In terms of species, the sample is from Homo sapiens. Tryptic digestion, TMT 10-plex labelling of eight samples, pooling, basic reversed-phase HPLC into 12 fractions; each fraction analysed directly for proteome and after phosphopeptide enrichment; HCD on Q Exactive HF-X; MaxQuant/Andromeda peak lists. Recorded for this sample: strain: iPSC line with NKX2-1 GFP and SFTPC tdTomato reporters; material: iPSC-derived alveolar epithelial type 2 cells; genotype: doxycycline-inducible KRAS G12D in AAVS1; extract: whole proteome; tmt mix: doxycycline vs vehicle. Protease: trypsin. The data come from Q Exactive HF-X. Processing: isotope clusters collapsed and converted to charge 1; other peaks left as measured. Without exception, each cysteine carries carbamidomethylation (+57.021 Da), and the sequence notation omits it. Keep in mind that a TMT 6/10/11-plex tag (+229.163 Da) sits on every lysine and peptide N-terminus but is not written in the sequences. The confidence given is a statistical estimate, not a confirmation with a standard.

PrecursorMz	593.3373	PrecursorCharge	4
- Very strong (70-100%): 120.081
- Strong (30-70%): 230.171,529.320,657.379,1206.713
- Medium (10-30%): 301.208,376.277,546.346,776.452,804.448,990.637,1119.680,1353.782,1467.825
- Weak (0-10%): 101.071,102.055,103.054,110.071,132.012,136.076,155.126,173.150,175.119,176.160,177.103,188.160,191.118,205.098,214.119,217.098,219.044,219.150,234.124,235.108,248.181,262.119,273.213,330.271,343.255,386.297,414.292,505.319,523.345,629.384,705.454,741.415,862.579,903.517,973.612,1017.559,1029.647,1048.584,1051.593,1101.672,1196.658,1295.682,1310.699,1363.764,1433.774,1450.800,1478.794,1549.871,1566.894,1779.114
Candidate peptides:
- ALDQFVNFSEQKEK, probability 0.99
PTMs: only the fixed ones; Intensity explained: 81%; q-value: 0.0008
What each peak is:
101.071  Q immonium
102.055  E immonium
120.081  F immonium
214.119  internal-VN
217.098  internal-FS-18
230.171  tag ion
234.124  internal-NF-28
235.108  internal-FS
262.119  internal-NF
273.213  a1
301.208  b1
376.277  y1
386.297  a2
414.292  b2
505.319  y2
529.320  b3
629.384  a4
657.379  b4
776.452  a5
804.448  b5
862.579  y3
903.517  b6
973.612  y4-17
990.637  y4
1017.559  b7
1101.672  y5-18
1119.680  y5
1206.713  y6
1353.782  y7
1450.800  y8-17
1467.825  y8
1549.871  y9-17
1566.894  y9